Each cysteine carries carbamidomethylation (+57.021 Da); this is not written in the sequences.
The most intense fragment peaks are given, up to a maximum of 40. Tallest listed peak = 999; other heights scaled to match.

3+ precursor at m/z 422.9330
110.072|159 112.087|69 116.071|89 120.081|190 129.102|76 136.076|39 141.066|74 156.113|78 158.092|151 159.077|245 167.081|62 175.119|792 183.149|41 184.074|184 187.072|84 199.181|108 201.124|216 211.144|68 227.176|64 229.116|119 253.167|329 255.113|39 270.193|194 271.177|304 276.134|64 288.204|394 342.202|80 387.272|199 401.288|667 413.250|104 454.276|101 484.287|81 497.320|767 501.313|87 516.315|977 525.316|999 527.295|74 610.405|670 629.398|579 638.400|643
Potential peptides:
  IRPSAILDILR (0.99)
Calculated mass: 1265.7820 Da; Error: -3.8 ppm; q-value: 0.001; Protein match: Cytoplasmic tRNA 2-thiolation protein 1 (NCS6, Q7S629); Protein positions: 255-265; Precursor neutral mass: 1265.777 Da; Order taken from the database: I1-R2, P3-S4
Peak identities: 175.119 y1, 288.204 y2, 401.288 y3, 516.315 y4, 629.398 y5, 270.193 b2, 454.276 b4, 525.316 b5, 638.400 b6, 158.092 y1-17, 271.177 y2-17, 253.167 b2-17, 497.320 a5, 610.405 a6, 141.066 internal SA-18, 159.077 internal SA, 199.181 internal IL-28, 227.176 internal IL, 342.202 internal ILD, 112.087 R-17 immonium

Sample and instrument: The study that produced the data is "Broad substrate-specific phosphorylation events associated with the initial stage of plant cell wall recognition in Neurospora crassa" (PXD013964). The analysed material came from Neurospora crassa. Experimental condition: strain: FGSC 2489; genotype: wild type; medium: Vogel's salts, pre-grown on 2% sucrose; treatment: D-galacturonic acid + L-rhamnose; dose: 1 mM each; time: 2 minute. Enzymatic digestion was performed using trypsin. Instrument | Q Exactive.